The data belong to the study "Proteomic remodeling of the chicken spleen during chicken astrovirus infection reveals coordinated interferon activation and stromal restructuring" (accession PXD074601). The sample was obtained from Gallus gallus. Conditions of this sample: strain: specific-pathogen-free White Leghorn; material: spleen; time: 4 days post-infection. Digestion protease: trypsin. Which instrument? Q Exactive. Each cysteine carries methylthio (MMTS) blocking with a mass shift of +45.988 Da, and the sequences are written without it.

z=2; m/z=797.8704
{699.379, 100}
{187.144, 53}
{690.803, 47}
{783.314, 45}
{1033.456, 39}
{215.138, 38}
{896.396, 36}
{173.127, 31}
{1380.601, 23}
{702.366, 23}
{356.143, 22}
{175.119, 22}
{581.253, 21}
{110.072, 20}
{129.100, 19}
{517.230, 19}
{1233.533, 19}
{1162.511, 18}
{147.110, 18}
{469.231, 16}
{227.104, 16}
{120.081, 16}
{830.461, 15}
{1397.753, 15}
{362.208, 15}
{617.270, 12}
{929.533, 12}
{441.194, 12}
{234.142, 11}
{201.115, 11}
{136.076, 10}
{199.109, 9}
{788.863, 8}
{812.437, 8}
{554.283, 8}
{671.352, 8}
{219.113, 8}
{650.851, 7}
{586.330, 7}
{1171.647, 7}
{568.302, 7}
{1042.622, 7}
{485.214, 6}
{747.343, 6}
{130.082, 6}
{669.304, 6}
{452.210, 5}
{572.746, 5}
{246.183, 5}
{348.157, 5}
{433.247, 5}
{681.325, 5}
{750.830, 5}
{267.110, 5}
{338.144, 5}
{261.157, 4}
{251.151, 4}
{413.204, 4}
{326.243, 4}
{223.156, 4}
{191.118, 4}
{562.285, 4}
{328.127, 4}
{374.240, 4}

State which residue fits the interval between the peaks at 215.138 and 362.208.
Gap 147.070: phenylalanine (F), residue mass 147.068.

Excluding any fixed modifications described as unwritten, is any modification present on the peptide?
No, nothing to report.

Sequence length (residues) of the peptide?
Number of residues: 13.

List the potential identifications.
TIFAEHISDECKR
Match confidence: 0.99

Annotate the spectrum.
110.072: immonium H; 120.081: immonium F; 175.119: y1; 187.144: a2; 191.118: internal FA-CO; 215.138: b2; 219.113: internal FA; 223.156: internal HI-CO; 251.151: internal HI; 261.157: internal IF; 267.110: internal EH; 338.144: internal AEH; 348.157: internal FAE; 362.208: b3; 433.247: b4; 452.210: y3; 485.214: internal FAEH; 517.230: y8 2+; 562.285: b5; 572.746: y9-H2O 2+; 581.253: y4; 617.270: y10 2+; 690.803: y11 2+; 747.343: y12 2+; 783.314: y6; 788.863: prec-H2O 2+; 812.437: b7; 896.396: y7; 1033.456: y8; 1162.511: y9; 1233.533: y10; 1380.601: y11

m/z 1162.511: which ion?
m/z 1162.511 represents y9, namely the last 9 residues (EHISDECKR), charge 1+.

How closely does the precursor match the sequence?
The mass error is -1.1 ppm, as the calculated m/z is 797.8713.

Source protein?
Large ribosomal subunit protein uL3 (RCJMB04_14e22, Q5ZJZ2), residues 104 to 116 (not unique: other genes encoding it, 1).